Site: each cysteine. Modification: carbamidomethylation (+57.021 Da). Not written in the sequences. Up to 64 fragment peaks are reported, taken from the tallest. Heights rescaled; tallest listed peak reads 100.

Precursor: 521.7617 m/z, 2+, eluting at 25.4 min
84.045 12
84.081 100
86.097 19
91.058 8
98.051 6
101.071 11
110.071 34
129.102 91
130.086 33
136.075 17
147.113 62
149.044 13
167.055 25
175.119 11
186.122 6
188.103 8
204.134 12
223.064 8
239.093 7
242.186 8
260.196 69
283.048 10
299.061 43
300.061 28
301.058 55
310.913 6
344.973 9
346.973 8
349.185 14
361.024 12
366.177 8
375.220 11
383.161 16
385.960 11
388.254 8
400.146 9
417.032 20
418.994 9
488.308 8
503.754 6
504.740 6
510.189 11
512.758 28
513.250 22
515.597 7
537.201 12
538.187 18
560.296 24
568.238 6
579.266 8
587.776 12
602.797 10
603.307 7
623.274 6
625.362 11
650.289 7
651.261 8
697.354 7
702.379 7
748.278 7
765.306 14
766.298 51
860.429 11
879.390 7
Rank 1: QSSDHIDLK 0.99
Molecular formula: C43H71N13O17
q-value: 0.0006
Protein: Glycosyltransferase (BATR1942_14760, A0ABM5M178)
Species: Bacillus atrophaeus
Precursor neutral mass: 1041.509 Da
Residues whose order the peaks leave open: Q1-D4
Peak labels: {"84.045": "Q-NH3 immonium", "84.081": "K-NH3 immonium", "86.097": "L/I immonium", "101.071": "a1", "110.071": "H immonium", "129.102": "y1-H2O", "130.086": "y1-NH3", "147.113": "y1", "188.103": "a2", "242.186": "y2-H2O", "260.196": "y2", "366.177": "internal DHI", "375.220": "y3", "383.161": "b7-H2O^2+", "400.146": "b4-H2O", "488.308": "y4", "512.758": "precursor-H2O^2+", "513.250": "precursor-NH3^2+", "537.201": "b5-H2O", "538.187": "b5-NH3", "625.362": "y5", "650.289": "b6-H2O", "765.306": "b7-H2O", "766.298": "b7-NH3", "879.390": "b8-NH3"}

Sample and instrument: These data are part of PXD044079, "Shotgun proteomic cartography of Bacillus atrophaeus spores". organism=Bacillus atrophaeus ATCC 9372. Sample conditions: strain: ATCC 9372; material: spores; extract: SDS-PAGE single band, trypsin digest. Proteolytic enzyme: trypsin. MS instrument: Q Exactive HF.